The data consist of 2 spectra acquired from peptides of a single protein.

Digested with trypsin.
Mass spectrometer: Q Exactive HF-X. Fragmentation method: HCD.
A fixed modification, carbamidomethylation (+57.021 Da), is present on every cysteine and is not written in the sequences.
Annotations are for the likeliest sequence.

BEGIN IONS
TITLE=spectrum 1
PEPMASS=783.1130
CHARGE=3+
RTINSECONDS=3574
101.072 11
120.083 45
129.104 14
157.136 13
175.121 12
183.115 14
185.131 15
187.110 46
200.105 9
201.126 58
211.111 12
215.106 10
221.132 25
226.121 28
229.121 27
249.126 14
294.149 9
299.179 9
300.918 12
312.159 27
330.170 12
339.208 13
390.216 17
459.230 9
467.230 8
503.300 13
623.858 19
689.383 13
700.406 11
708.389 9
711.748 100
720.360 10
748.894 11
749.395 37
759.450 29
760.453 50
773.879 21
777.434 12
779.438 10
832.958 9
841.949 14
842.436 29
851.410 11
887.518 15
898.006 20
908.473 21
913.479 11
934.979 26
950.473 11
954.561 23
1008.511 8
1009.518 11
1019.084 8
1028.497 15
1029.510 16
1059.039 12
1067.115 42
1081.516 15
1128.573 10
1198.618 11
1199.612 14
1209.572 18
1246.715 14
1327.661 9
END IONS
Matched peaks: 101.07 immonium Q, 120.08 immonium F, 175.12 y1, 187.11 a2, 215.11 b2, 294.15 b3-H2O, 312.16 b3, 339.21 int(PQL), 390.22 y6²⁺, 623.86 y10²⁺, 700.41 y12-NH3²⁺, 708.39 y5, 711.75 y18³⁺, 777.43 y13²⁺, 779.44 y6, 832.96 y14-NH3²⁺, 898.01 y15²⁺, 908.47 y7, 954.56 y16²⁺, 1067.12 y18²⁺, 1246.72 y10
Peptide call: DVPQLIQHGLPLKEAFLWSR
Confidence: high
Probable co-eluting peptide: EVTFGQWGLQAVDSHWITNR (3+, m/z 782.06): 229.12 b2, 330.17 b3, 503.30 y4, 689.38 y5, 913.48 y7, 1028.50 y8, 1198.62 y10

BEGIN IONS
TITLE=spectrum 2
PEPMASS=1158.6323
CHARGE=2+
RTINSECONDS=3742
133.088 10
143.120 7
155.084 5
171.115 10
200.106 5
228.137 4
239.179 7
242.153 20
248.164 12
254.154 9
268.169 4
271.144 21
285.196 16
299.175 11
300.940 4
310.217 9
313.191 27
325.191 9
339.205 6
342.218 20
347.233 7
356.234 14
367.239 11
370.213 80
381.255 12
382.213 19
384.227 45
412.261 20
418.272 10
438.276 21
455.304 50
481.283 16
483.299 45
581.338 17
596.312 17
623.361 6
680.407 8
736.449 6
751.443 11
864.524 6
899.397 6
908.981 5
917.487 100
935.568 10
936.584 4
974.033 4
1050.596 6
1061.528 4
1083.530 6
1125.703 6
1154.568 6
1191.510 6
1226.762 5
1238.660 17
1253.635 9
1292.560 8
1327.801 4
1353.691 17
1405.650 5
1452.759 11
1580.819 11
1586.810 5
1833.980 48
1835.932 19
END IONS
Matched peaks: 143.12 a2, 155.08 int(PG), 171.12 b2, 200.11 int(AAG), 228.14 int(VQ), 242.15 b3, 248.16 y2, 254.15 int(PGV), 268.17 int(GIP), 285.20 a4, 299.18 int(VAAG), 313.19 b4, 325.19 int(GIPG), 339.21 int(AGIP), 342.22 a5, 347.23 y3, 367.24 int(IPGV), 370.21 b5, 382.21 int(PGVQ), 384.23 int(GVQV), 418.27 y4, 455.30 a6, 481.28 int(PGVQV), 483.30 b6, 581.34 y5, 596.31 int(PGVQVD), 680.41 y6, 736.45 b9, 751.44 y7, 864.52 y8, 908.98 y18-NH3²⁺, 917.49 y18²⁺, 935.57 y9, 974.03 y19²⁺, 1050.60 y10, 1238.66 y12, 1353.69 y13, 1452.76 y14, 1580.82 y15, 1833.98 y18
Peptide call: AVAAGIPGVQVDGMDALAVYAVTK
Confidence: high

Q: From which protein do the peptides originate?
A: Pyruvate dehydrogenase E1 component subunit alpha (pdhA, A0A2R8A0V9, Carnobacterium divergens).

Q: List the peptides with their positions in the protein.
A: DVPQLIQHGLPLKEAFLWSR (106-125), AVAAGIPGVQVDGMDALAVYAVTK (225-248).

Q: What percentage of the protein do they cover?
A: 44 of 370 residues covered (12%).